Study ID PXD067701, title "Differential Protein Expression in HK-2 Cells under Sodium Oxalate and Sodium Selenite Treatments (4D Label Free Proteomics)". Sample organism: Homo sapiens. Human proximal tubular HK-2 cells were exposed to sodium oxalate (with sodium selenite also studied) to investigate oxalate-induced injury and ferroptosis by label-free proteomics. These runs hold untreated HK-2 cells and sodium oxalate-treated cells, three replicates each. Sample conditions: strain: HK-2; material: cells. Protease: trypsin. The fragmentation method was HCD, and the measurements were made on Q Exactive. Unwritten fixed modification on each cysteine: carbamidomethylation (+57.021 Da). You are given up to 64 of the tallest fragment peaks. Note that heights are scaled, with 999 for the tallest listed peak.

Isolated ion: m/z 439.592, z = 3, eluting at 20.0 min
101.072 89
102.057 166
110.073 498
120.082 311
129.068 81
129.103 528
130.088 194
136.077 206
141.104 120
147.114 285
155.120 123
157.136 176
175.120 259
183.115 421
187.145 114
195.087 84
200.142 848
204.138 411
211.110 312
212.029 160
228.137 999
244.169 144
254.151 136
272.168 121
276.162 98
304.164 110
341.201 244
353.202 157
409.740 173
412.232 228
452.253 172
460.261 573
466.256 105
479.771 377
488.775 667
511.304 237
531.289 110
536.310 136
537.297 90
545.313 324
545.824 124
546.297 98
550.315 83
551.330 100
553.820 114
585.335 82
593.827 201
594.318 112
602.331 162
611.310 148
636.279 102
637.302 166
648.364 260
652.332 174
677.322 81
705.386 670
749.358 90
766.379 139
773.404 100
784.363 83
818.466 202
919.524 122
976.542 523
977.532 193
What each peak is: y1 +K (147.11) | y2 +G (204.14) | y3 +H (341.20) | y4 +A (412.23) | y5 +V (511.30) | y6 +H (648.36) | y7 +G (705.39) | y7^2 (353.20) | y8 +I (818.47) | y8^2 (409.74) | y9 +T (919.52) | y9^2 (460.26) | y11^2 +IG (545.31) | y12^2 +N (602.33) | b2 +IN (228.14) | b10 (976.54) | b10^2 (488.78) | y1-18 (129.10) | y1-17 (130.09) | y11-18^2 (536.31) | y12-17^2 (593.83) | b2-17 (211.11) | b10-18^2 (479.77) | a2 (200.14) | immonium H (110.07)
Ranked matches: {"INIGTIGHVAHGK": "firm, 99%"}
Backbone bonds with an ion: 11 of 12
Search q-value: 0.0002
Neutral mass: 1315.754 Da
Peptide ends: one end was not made by the enzyme